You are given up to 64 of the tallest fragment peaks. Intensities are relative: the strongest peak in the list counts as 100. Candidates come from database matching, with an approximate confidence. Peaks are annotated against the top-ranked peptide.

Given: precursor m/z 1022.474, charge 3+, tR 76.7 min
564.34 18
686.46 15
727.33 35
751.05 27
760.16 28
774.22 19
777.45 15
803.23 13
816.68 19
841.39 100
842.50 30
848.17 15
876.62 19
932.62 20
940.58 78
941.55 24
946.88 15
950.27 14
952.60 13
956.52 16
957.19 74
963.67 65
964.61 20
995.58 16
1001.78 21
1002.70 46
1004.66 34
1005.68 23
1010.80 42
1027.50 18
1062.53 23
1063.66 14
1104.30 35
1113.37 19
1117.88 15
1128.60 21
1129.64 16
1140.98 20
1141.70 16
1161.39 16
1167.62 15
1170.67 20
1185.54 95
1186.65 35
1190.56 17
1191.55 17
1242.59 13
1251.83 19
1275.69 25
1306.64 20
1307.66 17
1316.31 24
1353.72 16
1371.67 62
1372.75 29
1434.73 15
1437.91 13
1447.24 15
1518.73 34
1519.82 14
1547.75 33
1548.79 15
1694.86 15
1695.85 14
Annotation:
mz,ion
564.34,y4+
727.33,y5+
841.39,y6+
940.58,y7+
1027.50,y8+
1128.60,y9+
1185.54,y10+
1371.67,y12+
686.46,y12++
1518.73,y13+
760.16,y13++
816.68,y14++
1002.70,y17++
1062.53,b9+
1306.64,b11+
1434.73,b12+
1547.75,b13+
1694.86,b14+
848.17,b14++
876.62,b15++
1113.37,b20++
1251.83,b22++
1316.31,b23++
751.05,y13-H2O++
1242.59,b22-H2O++
842.50,y6+ M+1
941.55,y7+ M+1
1129.64,y9+ M+1
1186.65,y10+ M+1
1307.66,b11+ M+1
1372.75,y12+ M+1
1519.82,y13+ M+1
1548.79,b13+ M+1
1695.85,b14+ M+1
Hits:
* GNKELEDYLEDQIFGEGTSVNYEM(ox)IR - 0.99
Calculated mass: 3064.3972 Da
Explained intensity: 60%
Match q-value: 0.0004
Protein's organism: Butyrivibrio fibrisolvens
Neutral mass: 3064.400 Da

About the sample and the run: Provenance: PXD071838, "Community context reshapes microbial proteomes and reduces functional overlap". Protease used: trypsin. Fragmentation method: CID. Low-resolution MS/MS; allow 0.5 m/z on fragment masses.